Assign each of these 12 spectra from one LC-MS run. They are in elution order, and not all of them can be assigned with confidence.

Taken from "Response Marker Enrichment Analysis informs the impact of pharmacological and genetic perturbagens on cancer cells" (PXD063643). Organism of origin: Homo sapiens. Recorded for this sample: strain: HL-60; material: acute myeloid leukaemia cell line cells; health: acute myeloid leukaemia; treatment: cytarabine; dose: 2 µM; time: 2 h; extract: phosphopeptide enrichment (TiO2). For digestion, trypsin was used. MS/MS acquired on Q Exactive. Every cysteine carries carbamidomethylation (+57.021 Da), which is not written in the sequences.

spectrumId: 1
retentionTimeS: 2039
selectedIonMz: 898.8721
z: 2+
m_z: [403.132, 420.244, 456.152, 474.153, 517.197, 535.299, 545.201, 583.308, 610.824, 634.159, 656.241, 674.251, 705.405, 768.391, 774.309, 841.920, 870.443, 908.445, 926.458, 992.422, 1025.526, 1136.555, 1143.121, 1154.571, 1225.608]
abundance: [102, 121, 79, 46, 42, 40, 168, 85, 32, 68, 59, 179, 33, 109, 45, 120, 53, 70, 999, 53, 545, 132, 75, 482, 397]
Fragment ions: y4 420.244 | y5 583.308 | y7 768.391 | y9 926.458 | y10 1025.526 | y11 1154.571 | y12 1225.608 | y9-H2O 908.445 | y11-H2O 1136.555 | b4-H3PO4 403.132 | b6-H3PO4 545.201 | b7-H3PO4 674.251
Peptide: DS[Phospho]MSAAEVGTGQYATTK
Confidence in the match: 60%
Also possible: DSMS[Phospho]AAEVGTGQYATTK (confidence 35%)
The peaks do not settle the modification site.

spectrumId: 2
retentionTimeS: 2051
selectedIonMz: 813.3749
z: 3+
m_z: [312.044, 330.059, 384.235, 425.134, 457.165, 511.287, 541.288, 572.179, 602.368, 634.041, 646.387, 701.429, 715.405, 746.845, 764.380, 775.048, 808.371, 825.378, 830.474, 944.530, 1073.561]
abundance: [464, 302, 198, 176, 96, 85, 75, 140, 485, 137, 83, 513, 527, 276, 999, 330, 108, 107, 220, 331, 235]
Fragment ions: y5 602.368 | y6 701.429 | y7 830.474 | y8 944.530 | y9 1073.561 | b3 384.235
Peptide: VQRPKEESS[Phospho]EDENEVSNILR
Confidence in the match: 45%
Also possible: VQRPKEES[Phospho]SEDENEVSNILR (confidence 45%)
The peaks do not settle the modification site.

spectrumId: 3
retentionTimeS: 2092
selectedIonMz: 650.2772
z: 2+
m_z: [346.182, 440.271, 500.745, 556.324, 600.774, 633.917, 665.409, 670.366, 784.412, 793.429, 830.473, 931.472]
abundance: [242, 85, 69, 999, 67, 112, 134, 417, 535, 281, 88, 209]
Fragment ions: y3 346.182 | y5 556.324 | y6 670.366 | y7 784.412 | y8 931.472 | y9-H2O++ 500.745
Peptide: S[Phospho]NSFNNPLGNR
Confidence in the match: 50%
Also possible: SNS[Phospho]FNNPLGNR (confidence 45%)
The peaks do not settle the modification site.

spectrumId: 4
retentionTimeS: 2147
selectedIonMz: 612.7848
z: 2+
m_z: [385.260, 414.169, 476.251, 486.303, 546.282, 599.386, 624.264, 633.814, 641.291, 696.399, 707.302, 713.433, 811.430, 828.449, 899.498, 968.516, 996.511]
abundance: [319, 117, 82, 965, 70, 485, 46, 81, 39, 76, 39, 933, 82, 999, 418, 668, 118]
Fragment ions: y3 385.260 | y4 486.303 | y5 599.386 | y6 713.433 | y7 828.449 | y8 899.498 | y6-NH3 696.399 | y7-NH3 811.430 | y9-H3PO4 968.516 | b5-H3PO4 414.169 | b7-H3PO4 641.291
Peptide: SAS[Phospho]ADNLTLPR
Confidence in the match: 85%
Also possible: S[Phospho]ASADNLTLPR (confidence 15%)
The peaks do not settle the modification site.

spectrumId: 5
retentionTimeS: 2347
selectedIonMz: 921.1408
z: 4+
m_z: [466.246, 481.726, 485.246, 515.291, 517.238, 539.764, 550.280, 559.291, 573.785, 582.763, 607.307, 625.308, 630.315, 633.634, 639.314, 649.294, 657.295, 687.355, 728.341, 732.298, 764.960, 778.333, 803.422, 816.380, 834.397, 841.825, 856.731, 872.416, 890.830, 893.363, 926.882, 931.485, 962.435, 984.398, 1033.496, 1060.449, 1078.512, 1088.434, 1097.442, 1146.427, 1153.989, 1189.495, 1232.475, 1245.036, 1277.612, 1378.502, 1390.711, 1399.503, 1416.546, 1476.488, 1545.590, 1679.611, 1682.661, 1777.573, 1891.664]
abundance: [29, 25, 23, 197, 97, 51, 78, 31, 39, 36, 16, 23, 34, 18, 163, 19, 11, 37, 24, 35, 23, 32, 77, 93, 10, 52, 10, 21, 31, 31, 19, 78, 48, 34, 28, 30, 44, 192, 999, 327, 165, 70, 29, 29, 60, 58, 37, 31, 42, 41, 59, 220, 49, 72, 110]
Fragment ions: y4 515.291 | y5 630.315 | y7 816.380 | y9 1060.449 | y12 1399.503 | y15++ 890.830 | y20++ 1146.427 | b5 550.280 | b8 803.422 | b9 931.485 | b9++ 466.246 | b10 1078.512 | b10++ 539.764 | b12 1277.612 | b12++ 639.314 | b13 1390.711 | y13-H3PO4 1416.546 | y14-H3PO4 1545.590 | y15-H3PO4 1682.661 | y15-H3PO4++ 841.825 | y17-H3PO4++ 926.882 | y18-H3PO4++ 984.398 | y20-H3PO4++ 1097.442 | y21-H3PO4++ 1153.989 | y22-H3PO4++ 1189.495 | b23-H2O++ 1245.036 | int PEDAVH 649.294
Peptide: MLPHAPGVQM[Oxidation]QAIPEDAVHEDS[Phospho]GDEDGEDPDKR
Confidence in the match: 99%

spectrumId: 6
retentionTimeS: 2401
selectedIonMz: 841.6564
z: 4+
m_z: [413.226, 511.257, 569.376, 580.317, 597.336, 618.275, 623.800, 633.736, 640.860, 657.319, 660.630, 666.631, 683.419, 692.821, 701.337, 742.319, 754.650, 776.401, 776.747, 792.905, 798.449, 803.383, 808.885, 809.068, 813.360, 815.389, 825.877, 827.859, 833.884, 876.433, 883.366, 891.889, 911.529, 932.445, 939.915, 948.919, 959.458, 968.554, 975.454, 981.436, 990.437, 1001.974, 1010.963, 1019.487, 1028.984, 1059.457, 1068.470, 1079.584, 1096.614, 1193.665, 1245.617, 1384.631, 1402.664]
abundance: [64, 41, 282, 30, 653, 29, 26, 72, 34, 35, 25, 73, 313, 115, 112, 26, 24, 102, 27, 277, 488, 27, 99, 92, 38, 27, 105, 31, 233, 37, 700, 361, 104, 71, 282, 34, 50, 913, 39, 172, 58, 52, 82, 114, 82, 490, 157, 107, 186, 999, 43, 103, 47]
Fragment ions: y5 569.376 | y6 683.419 | y7 798.449 | y8 911.529 | y9 968.554 | y10 1096.614 | y11 1193.665 | y11++ 597.336 | y12++ 640.860 | b3 413.226 | b9++ 511.257 | b11 1245.617 | b16++ 891.889 | y10-NH3 1079.584 | b8-NH3 876.433 | b13-H3PO4++ 701.337 | b16-NH3++ 883.366 | b17-NH3++ 939.915 | b18-NH3++ 990.437
Peptide: QRQPPGTQQSHSS[Phospho]PGEITSSPQGLDNPALLR
Confidence in the match: 65%
Also possible: QRQPPGTQQSHS[Phospho]SPGEITSSPQGLDNPALLR (confidence 20%)
The peaks do not settle the modification site.

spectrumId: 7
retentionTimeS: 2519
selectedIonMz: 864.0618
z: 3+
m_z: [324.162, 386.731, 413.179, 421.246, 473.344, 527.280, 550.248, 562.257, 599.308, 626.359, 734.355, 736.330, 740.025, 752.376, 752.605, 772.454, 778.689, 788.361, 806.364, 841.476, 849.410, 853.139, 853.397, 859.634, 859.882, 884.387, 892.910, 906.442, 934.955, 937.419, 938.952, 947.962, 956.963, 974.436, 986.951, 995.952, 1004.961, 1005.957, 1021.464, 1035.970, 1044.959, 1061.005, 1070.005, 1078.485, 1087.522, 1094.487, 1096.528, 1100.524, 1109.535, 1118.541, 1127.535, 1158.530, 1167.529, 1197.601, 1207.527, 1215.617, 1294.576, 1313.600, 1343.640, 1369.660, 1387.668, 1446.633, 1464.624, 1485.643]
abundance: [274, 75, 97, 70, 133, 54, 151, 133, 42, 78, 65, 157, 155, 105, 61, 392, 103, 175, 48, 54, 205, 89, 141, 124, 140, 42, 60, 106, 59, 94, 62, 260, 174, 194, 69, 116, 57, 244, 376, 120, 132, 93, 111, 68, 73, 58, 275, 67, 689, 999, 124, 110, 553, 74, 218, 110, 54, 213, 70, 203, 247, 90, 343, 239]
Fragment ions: y4 473.344 | y7 772.454 | y7++ 386.731 | y10 1127.535 | y12 1313.600 | y14 1485.643 | y16++ 892.910 | y18++ 1005.957 | y21++ 1167.529 | y21+++ 778.689 | b7 806.364 | y8-H3PO4 841.476 | y8-H3PO4++ 421.246 | y12-H3PO4 1215.617 | y14-H3PO4 1387.668 | y16-NH3++ 884.387 | y18-H3PO4++ 956.963 | y20-H3PO4++ 1070.005 | y21-H3PO4++ 1118.541 | y21-H2O++ 1158.530 | b5-H2O 562.257 | b7-H2O 788.361 | b8-H2O 974.436 | b9-H2O 1087.522 | int PEW 413.179 | int PSDKV 527.280 | int PPEPE 550.248 | int PPEPEW 736.330
Peptide: QQPPEPEWIGDGESTS[Phospho]PSDKVVK
Confidence in the match: 85%

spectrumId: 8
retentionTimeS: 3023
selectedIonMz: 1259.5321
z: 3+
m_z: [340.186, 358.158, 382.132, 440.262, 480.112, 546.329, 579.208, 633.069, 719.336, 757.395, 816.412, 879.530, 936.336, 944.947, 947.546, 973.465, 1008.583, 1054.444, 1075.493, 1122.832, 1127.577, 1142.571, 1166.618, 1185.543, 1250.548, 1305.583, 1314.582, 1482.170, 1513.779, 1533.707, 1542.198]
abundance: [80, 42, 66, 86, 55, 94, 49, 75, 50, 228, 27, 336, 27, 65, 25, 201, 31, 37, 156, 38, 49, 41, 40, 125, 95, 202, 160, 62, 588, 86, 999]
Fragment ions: y5 546.329 | y8 879.530 | y8++ 440.262 | y11 1166.618 | y14 1513.779 | y14++ 757.395 | b5 480.112 | b5-H3PO4 382.132
Peptide: [Gln->pyro-Glu]-QGSGS[Phospho]SQPMEVQEGYGFGSGDDPYSSAEPHVSGVKR
Confidence in the match: 25%
Also possible: [Gln->pyro-Glu]-QGS[Phospho]GSSQPMEVQEGYGFGSGDDPYSSAEPHVSGVKR (confidence 20%); [Gln->pyro-Glu]-QGSGSSQPMEVQEGYGFGS[Phospho]GDDPYSSAEPHVSGVKR (confidence 5%)
The peaks do not settle the modification site.

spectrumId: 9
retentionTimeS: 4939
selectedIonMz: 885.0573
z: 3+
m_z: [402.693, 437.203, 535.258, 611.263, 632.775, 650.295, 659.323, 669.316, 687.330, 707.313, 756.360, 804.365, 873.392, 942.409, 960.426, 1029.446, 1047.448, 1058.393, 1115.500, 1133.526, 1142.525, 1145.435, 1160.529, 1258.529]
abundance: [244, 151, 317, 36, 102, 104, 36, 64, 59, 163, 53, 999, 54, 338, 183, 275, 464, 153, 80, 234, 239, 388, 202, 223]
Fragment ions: y4 535.258 | y5 650.295 | y6 707.313 | y7 804.365 | y7++ 402.693 | y9 1058.393 | y10 1145.435 | y11 1258.529 | b8 687.330 | b12 1133.526 | y8-H3PO4 873.392 | y8-H3PO4++ 437.203 | y9-H3PO4 960.426 | y10-H3PO4 1047.448 | y11-H3PO4 1160.529 | b8-H2O 669.316 | b9-H2O 756.360 | b12-H2O 1115.500
Peptide: SESGGLGVSMVEYVLSSS[Phospho]PGDSCLR
Confidence in the match: 85%

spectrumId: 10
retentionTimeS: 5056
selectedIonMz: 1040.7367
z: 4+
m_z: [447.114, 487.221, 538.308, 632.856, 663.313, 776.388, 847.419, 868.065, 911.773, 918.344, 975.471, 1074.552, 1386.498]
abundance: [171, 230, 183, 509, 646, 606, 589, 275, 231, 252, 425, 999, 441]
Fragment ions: y6 663.313 | y7 776.388 | y8 847.419 | y9 975.471 | y10 1074.552 | b5 487.221
Peptide: AASEQQADTSGGDS[Phospho]PKDESKPPFSYAQLIVQAISSAQDR
Confidence in the match: 25%
Also possible: AASEQQADTSGGDSPKDESKPPFSY[Phospho]AQLIVQAISSAQDR (confidence 10%); AASEQQADTSGGDSPKDESKPPFS[Phospho]YAQLIVQAISSAQDR (confidence 5%); AASEQQADTSGGDSPKDES[Phospho]KPPFSYAQLIVQAISSAQDR (confidence 5%)
The peaks do not settle the modification site.

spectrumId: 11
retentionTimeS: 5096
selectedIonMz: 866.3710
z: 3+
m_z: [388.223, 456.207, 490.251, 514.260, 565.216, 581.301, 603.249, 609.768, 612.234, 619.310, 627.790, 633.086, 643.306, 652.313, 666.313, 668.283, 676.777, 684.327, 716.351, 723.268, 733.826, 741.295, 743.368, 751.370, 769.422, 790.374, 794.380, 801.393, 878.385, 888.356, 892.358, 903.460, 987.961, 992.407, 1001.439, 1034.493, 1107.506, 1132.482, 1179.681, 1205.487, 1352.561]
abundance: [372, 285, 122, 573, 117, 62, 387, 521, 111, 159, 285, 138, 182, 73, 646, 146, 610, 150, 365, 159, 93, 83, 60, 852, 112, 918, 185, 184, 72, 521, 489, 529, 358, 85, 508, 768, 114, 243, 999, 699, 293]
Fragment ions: y4 388.223 | y6 612.234 | y7 741.295 | y8 888.356 | y9 1001.439 | y10 1132.482 | b5 565.216 | b8 892.358 | b11 1205.487 | b11++ 603.249 | b12 1352.561 | b12++ 676.777 | y6-H3PO4 514.260 | y7-H3PO4 643.306 | y7-H2O 723.268 | y8-H3PO4 790.374 | y9-H3PO4 903.460 | y10-H3PO4 1034.493 | b8-H3PO4 794.380 | b11-H3PO4 1107.506 | b12-H3PO4++ 627.790
Peptide: SGS[Phospho]PRPTEPTDFLMLFEGS[Phospho]PSGK
Confidence in the match: 75%
Also possible: S[Phospho]GSPRPTEPTDFLMLFEGS[Phospho]PSGK (confidence 5%); SGSPRPT[Phospho]EPTDFLMLFEGS[Phospho]PSGK (confidence 5%)
The peaks do not settle the modification site.

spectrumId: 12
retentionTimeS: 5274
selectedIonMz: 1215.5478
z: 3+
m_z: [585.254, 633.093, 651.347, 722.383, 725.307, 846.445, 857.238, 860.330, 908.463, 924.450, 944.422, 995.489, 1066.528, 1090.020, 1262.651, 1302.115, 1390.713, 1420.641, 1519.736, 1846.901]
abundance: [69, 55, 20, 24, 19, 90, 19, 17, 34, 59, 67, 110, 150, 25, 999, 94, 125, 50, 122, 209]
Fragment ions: y5 651.347 | y6 722.383 | y7 908.463 | y8 995.489 | y9 1066.528 | y11 1262.651 | y12 1390.713 | y13 1519.736 | y16 1846.901 | y24++ 1302.115 | b9-H3PO4 944.422 | int PTEEQ 585.254
Peptide: GSS[Phospho]LSIHS[Phospho]LPSGPSSPFPTEEQPVASWALSFER
Confidence in the match: 10%
Also possible: GS[Phospho]SLSIHS[Phospho]LPSGPSSPFPTEEQPVASWALSFER (confidence 10%); GSSLS[Phospho]IHS[Phospho]LPSGPSSPFPTEEQPVASWALSFER (confidence 10%); GS[Phospho]SLS[Phospho]IHSLPSGPSSPFPTEEQPVASWALSFER (confidence 10%)
The peaks do not settle the modification site.